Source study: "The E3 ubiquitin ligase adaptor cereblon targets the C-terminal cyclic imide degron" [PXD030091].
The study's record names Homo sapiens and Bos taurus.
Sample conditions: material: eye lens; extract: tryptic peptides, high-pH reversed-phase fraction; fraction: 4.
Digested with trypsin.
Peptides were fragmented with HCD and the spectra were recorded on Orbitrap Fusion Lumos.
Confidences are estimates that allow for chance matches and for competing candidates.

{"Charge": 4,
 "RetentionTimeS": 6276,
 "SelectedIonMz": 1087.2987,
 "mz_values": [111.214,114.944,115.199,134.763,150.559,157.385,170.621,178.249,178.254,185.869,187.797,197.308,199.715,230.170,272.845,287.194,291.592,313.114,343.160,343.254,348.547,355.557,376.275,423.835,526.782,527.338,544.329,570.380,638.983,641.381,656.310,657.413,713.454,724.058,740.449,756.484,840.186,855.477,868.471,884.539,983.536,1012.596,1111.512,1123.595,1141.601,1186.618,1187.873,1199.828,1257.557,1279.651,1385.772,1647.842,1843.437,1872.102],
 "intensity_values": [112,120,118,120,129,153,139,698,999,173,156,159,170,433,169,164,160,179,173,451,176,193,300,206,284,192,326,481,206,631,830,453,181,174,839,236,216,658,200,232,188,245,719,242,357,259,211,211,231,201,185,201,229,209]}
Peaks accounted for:
740.449,b5
656.310,y6
1111.512,y11
855.477,b6
641.381,b4
343.254,b1
230.170,tag ion
1141.601,b9
1186.618,y21^2
1123.595,b9-H2O
1279.651,y23^2
868.471,y15^2
527.338,b3
983.536,b7
343.160,int VDQ
Call: (tmt)-LPSNVDQSALSC(cam)SLSADGMLTFSGPK(tmt)IPSGVDAGHSER
Chance of being right: 90%
Calculated mass: 4345.1724 Da
Mass error: -1.5 ppm
Bond coverage: 12 of 37
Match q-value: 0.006
Organism: Bos taurus
Neutral mass: 4345.166 Da
Stretches of unproven order: P2-S3, S8-A9, L10-S15, A16-D17, G18-S23, G24-I27, P28-D32, A33-R38